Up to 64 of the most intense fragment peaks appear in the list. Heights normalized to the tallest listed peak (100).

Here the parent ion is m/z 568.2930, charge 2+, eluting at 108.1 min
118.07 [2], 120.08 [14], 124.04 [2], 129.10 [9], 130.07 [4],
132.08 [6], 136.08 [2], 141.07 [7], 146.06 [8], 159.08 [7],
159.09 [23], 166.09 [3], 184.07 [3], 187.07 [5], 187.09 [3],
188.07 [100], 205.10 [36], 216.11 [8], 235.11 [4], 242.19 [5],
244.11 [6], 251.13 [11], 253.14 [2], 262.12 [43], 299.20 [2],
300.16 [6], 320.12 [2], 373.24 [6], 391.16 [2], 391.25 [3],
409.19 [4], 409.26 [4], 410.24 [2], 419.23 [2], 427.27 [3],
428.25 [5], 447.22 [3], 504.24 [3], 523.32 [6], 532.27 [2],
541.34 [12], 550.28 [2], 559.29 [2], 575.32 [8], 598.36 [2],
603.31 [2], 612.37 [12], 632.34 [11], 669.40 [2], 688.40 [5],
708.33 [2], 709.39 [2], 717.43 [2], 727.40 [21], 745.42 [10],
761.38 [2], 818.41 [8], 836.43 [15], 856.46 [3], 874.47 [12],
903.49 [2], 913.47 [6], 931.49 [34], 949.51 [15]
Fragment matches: 120.08 Imm-F | 159.08 a2 | 159.09 Imm-W | 187.07 b2 | 187.09 y1-H2O | 205.10 y1 | 242.19 LK internal | 244.11 y2-H2O | 262.12 y2 | 300.16 b3 | 320.12 DFG internal | 391.16 ADFG internal | 409.19 y3 | 410.24 b4-H2O | 428.25 b4 | 447.22 IADF internal | 523.32 b5-H2O | 541.34 b5 | 559.29 p-H2O²⁺ | 612.37 b6 | 708.33 y6 | 709.39 b7-H2O | 727.40 b7 | 836.43 y7 | 856.46 b8-H2O | 874.47 b8 | 903.49 a9 | 913.47 b9-H2O | 931.49 b9 | 949.51 y8
Possible sequences:
1. GELKIADFGW (confidence 99%)
Elemental formula: C54H78N12O15 | Calculated monoisotopic mass: 1134.5710 Da | Share of listed intensity explained: 56% | Backbone bonds with an ion: 8 of 9 | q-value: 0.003 | Measured neutral mass: 1134.571 Da | Residues whose order the peaks leave open: G1-E2

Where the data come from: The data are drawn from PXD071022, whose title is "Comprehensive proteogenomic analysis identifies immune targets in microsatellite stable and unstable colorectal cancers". The sample is from Homo sapiens. No protease was added before measurement. Measurements were performed with Orbitrap Ascend as the instrument.